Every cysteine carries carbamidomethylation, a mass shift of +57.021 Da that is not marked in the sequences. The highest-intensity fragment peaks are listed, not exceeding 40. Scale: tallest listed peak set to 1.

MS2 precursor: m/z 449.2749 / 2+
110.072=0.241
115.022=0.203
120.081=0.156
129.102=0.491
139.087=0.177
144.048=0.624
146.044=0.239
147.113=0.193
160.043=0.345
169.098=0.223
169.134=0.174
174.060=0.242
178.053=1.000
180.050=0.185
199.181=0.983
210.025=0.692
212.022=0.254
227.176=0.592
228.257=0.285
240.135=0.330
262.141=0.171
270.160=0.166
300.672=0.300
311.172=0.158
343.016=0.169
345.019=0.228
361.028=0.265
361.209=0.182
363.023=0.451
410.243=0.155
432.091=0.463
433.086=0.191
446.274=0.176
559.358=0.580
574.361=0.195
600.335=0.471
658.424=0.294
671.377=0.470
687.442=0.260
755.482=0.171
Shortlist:
1. ILAPAAVDK [very strong]
Elemental formula: C41H72N10O12
Matched intensity: 33%
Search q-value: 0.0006
Source protein: Myosin heavy chain, muscle isoform X2 (LOC112460608, A0A6J1QFL1)
Residues: 733-741
Measured neutral mass: 896.535 Da
Fragment ions:
- 199.181: a2
- 227.176: b2
- 129.102: y1-H2O
- 600.335: y6
- 671.377: y7
- 240.135: internal APA
- 300.672: y6^2
- 147.113: y1
- 361.209: y3
- 262.141: y2
- 311.172: internal APAA

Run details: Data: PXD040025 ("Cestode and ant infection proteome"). The sample comes from Temnothorax nylanderi. The study asks how the cestode Anomotaenia brevis changes its ant intermediate host Temnothorax nylanderi, which lives longer and changes behaviour and colour when infected. Haemolymph proteomes of infected ants and uninfected ants were compared to find parasite-secreted proteins and shifts in host proteins. The enzyme used for digestion was trypsin. Instrument = Q Exactive HF; fragmentation = HCD.